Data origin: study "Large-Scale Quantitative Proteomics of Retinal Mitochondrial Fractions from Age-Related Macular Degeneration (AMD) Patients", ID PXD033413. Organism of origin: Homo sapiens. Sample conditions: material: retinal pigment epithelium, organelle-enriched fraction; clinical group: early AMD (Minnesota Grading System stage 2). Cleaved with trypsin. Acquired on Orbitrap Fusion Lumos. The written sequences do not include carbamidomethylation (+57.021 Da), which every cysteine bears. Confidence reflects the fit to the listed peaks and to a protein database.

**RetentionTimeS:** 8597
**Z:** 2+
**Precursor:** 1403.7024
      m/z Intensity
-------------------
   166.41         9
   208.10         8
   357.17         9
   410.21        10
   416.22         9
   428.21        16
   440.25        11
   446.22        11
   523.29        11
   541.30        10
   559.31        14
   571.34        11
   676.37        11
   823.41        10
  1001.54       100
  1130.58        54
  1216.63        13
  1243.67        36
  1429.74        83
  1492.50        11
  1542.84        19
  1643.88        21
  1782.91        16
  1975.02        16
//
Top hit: TTATAILCSDETIWLEPEVLFSGPR
Chance of being right: 99%
Alternative assignments: none close
Mods: only the fixed ones
Elemental formula: C125H196N30O41S
Calculated mass: 2805.3895 Da
Matched intensity: 81%
Bonds covered: 12 of 24
Source protein: Retinoid isomerohydrolase (RPE65, Q16518)
Organism: Homo sapiens
Residues the ladder does not order: T1-T4, L7-C8, S9-E11, P17-V19, L20-F21, S22-R25
Ion assignments: 357.17 (b4-H2O), 416.22 (y4), 428.21 (b5-H2O), 446.22 (b5), 541.30 (b6-H2O), 559.31 (b6), 676.37 (y6), 1001.54 (y9), 1130.58 (y10), 1216.63 (y21++), 1243.67 (y11), 1429.74 (y12), 1542.84 (y13), 1643.88 (y14), 1975.02 (y17)